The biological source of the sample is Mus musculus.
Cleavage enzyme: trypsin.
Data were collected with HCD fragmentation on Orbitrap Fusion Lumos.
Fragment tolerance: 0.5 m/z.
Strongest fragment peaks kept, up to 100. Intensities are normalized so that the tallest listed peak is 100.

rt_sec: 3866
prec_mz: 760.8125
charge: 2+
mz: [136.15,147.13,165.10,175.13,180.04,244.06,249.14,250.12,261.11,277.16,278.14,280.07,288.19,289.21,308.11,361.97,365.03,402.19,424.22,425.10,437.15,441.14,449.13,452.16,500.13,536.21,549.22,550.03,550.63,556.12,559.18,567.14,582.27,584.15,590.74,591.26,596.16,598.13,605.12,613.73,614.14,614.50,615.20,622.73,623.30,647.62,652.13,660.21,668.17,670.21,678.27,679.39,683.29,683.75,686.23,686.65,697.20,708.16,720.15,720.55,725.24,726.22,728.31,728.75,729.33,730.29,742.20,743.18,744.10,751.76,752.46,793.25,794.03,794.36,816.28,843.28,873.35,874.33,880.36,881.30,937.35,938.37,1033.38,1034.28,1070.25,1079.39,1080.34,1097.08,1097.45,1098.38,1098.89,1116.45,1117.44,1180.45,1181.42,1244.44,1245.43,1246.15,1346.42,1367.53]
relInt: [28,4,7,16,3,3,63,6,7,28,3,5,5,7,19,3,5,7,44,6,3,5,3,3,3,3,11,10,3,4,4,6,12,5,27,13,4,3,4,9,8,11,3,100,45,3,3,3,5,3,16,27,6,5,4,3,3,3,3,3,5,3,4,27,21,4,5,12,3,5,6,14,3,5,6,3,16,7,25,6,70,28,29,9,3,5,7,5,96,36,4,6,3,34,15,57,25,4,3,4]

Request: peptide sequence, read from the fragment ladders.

Precursor m/z 760.8125, charge 2+, neutral mass 1519.610 Da.

y-ion series, C-terminus onward, starting at 19.018 (water plus a proton):
y1 175.13: +156.11 = R
y2 288.19: +113.06 = L/I
y3 402.19: +114.00 = N
y5 678.27: +276.08 = a gap that fits E + F, or E + M(+15.99), or L/I + Y (order open)
y6 793.25: +114.98 = D
y7 880.36: +87.11 = S
y8 937.35: +56.99 = G
y9 1097.45: +160.10 = C(+57.02)
y10 1244.44: +146.99 = a mass that would fit F, or M(+15.99)
Last y ion to whole peptide (MH+): 276.18 = a gap that fits E + F, or E + M(+15.99), or L/I + Y (order open)

Series: b; read from: N-terminus; start: a proton (1.007):
b2 277.16: +276.15 = a gap that fits E + F, or E + M(+15.99), or L/I + Y (order open)
b3 424.22: +147.06 = a mass that would fit F, or M(+15.99)
b4 584.15: +159.93 = C(+57.02)
b6 728.31: +144.16 = a gap that fits G + S (order open)
b7 843.28: +114.97 = D
b? 1346.42: +503.14 = a gap (residues unknown)
Last b ion to MH+ minus water: 156.19 = R

Combined: [gap 276.15][gap 147.06]C[Carbamidomethyl]GSD[gap 276.08]NLR. These steps give only the mass of each gap. L stands for leucine or isoleucine, which have the same mass.

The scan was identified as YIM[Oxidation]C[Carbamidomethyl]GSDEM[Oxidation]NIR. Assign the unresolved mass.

YI accounts for the 276.15 gap (calc. 276.147).
M[Oxidation] accounts for the 147.06 gap (calc. 147.035).
EM[Oxidation] accounts for the 276.08 gap (calc. 276.078).
Its calculated mass is 1519.611 Da, and the precursor gives 1519.610.

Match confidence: 99%
Ion assignments:
y1+ 175.13
y2+ 288.19
y3+ 402.19
y5+ 678.27
y6+ 793.25
y7+ 880.36
y8+ 937.35
y9+ 1097.45
y10+ 1244.44
y10++ 622.73
y11++ 679.39
b2+ 277.16
b3+ 424.22
b4+ 584.15
b6+ 728.31
b7+ 843.28
b11+ 1346.42
y5-H2O+ 660.21
y9-H2O+ 1079.39
y10-H2O++ 613.73
a2+ 249.14
a4+ 556.12
y4+ or y9++ 549.22
precursor-H2O++ 751.76
b3+ isotope 425.10
y7+ isotope 881.30
y8+ isotope 938.37
y9+ isotope 1098.38
y10+ isotope 1245.43